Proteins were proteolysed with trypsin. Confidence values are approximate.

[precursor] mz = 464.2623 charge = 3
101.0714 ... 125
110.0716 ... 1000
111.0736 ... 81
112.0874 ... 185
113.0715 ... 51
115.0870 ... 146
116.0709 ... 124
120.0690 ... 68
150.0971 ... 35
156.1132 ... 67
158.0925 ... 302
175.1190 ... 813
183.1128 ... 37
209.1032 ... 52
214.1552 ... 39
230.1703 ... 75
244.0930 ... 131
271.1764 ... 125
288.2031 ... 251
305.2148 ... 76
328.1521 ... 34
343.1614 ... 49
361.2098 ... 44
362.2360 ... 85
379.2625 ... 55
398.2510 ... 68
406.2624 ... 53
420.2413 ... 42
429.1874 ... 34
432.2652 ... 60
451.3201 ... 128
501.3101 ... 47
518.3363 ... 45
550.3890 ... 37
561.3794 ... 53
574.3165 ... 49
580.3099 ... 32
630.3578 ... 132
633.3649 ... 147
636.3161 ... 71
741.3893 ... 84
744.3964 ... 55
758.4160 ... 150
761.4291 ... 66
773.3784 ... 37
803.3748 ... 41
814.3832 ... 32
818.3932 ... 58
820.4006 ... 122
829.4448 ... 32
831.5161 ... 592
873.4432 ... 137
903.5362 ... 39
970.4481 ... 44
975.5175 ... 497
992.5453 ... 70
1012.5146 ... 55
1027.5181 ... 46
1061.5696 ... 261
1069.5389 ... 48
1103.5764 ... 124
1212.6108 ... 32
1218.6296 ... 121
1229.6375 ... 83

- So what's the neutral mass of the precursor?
  1389.765 Da, i.e. (m/z − 1.00728) × 3.

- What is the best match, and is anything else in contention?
  (tmtpro)-GRDQVDQLR - 0.99

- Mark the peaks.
  101.07: imm(Q), 112.09: imm(R-NH3), 158.09: y1-NH3, 175.12: y1, 271.18: y2-NH3, 288.20: y2, 305.21: intact tag, 343.16: internal DQV, 362.24: b1, 398.25: y3-H2O, 501.31: b2-NH3, 518.34: b2, 630.36: y5, 633.36: b3, 741.39: y6-NH3, 744.40: b4-NH3, 758.42: y6, 761.43: b4, 873.44: y7, 975.52: b6, 1012.51: y8-NH3, 1103.58: b7